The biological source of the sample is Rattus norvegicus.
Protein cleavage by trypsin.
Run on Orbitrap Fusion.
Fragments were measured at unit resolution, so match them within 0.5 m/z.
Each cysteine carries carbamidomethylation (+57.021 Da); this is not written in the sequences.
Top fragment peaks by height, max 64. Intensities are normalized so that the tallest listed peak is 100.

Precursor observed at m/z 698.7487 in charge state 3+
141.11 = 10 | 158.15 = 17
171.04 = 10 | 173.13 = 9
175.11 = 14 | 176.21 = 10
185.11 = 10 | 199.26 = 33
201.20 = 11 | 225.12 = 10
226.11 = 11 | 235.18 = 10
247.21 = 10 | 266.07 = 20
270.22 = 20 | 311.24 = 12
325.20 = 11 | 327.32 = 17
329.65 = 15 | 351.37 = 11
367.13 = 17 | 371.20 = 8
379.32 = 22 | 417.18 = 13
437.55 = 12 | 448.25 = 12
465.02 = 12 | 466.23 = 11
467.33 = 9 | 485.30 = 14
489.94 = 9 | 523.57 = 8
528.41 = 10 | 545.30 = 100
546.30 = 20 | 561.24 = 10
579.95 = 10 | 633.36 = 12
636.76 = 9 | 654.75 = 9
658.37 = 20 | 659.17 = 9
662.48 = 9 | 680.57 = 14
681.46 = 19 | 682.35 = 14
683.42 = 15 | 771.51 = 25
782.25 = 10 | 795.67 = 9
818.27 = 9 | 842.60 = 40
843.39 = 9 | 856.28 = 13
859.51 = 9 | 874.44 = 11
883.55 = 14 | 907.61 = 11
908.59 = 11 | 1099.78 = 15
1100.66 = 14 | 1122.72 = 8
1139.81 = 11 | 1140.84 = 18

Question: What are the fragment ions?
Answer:
175.11: y1 +R
448.25: y4 +SSV
545.30: y5 +P
658.37: y6 +L
329.65: y6 2+
771.51: y7 +L
842.60: y8 +A
1099.78: y11 +SGI
171.04: b2 +IG
270.22: b3 +V
417.18: b4 +F
662.48: b14 2+
546.30: y5 iso1
659.17: y6 iso1

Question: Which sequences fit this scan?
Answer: IGVFPPAISISGIALLPSSVR (0.99)

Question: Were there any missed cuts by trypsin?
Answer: Missed sites: 0.

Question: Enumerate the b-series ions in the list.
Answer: b2, b3, b4 and b14.

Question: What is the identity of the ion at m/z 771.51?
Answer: Assignment for m/z 771.51: y7, i.e. the last 7 residues (LLPSSVR), charge 1+.

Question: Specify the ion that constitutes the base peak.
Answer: The signal at m/z 545.30 corresponds to y5, namely the last 5 residues (PSSVR), charge 1+.